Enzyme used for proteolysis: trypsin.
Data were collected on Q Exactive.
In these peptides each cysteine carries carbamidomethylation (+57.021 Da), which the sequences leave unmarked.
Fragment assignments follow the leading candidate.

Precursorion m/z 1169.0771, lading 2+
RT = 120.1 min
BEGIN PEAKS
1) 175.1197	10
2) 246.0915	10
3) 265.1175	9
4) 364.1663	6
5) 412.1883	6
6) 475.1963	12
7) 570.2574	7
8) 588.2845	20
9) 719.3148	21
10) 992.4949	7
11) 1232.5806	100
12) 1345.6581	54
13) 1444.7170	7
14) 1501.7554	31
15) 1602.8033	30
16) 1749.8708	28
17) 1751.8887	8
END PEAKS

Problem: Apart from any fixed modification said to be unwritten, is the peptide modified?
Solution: No modifications to list.

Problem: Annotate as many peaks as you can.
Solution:
175.1197 → y1
719.3148 → y6
1232.5806 → y11
1345.6581 → y12
1501.7554 → y14
1602.8033 → y15
1749.8708 → y16
246.0915 → b2
475.1963 → b4
588.2845 → b5
992.4949 → b9

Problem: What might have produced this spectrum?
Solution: MNTQIFTGVIPALMTPCTADR
Posterior probability: 0.99
Other possibilities: none found

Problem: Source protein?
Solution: Dihydrodipicolinate synthase (Pden_4867, A1BBN3), residues 1 to 21.

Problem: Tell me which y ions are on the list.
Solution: y1, y6, y11, y12, y14, y15 and y16.

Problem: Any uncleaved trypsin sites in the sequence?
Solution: No site was missed.